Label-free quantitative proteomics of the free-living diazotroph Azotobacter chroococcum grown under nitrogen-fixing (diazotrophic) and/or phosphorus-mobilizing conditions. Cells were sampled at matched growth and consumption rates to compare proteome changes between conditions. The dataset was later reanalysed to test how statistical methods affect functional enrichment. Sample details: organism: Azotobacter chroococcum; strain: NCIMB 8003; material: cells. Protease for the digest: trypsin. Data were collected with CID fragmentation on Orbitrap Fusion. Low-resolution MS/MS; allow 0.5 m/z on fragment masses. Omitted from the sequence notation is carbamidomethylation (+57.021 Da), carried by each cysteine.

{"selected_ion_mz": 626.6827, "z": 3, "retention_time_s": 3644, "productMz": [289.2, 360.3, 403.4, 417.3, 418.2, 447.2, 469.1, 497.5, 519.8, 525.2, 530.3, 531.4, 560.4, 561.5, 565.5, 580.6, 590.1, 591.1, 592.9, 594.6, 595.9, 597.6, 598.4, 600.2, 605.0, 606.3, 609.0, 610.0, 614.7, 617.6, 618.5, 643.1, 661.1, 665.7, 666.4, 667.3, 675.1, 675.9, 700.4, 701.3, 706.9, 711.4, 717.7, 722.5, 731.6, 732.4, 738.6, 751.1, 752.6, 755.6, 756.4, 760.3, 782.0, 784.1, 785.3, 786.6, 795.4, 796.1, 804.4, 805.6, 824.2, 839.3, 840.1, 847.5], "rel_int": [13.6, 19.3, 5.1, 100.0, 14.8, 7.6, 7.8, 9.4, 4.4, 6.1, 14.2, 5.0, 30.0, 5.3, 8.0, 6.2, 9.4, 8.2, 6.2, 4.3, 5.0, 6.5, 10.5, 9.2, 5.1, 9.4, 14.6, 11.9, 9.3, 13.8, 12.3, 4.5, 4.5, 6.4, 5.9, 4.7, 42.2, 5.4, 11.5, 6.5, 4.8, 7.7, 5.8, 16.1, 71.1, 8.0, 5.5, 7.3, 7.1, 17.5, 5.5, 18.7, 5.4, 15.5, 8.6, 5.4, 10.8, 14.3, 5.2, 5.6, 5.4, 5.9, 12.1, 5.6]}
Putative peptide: LSPETAHELSIGLLGAGGR
Chance of being right: 99%
Elemental formula: C81H136N24O27
Calculated monoisotopic mass: 1877.0007 Da
Precursor error: +13.6 ppm
Share of listed intensity explained: 51%
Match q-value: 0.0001
Precursor neutral mass: 1877.026 Da
Peak assignments:
ion	m/z
y5	417.3
b14^2+	731.6
b13^2+	675.1
y17^3+	560.4
y4	360.3
b15^2+	760.3
b14-H2O^2+	722.5
y5 isotope	418.2
y6	530.3
y3	289.2
y8	700.4
b16^2+	795.4
b11^2+	590.1
y8 isotope	701.3
y6 isotope	531.4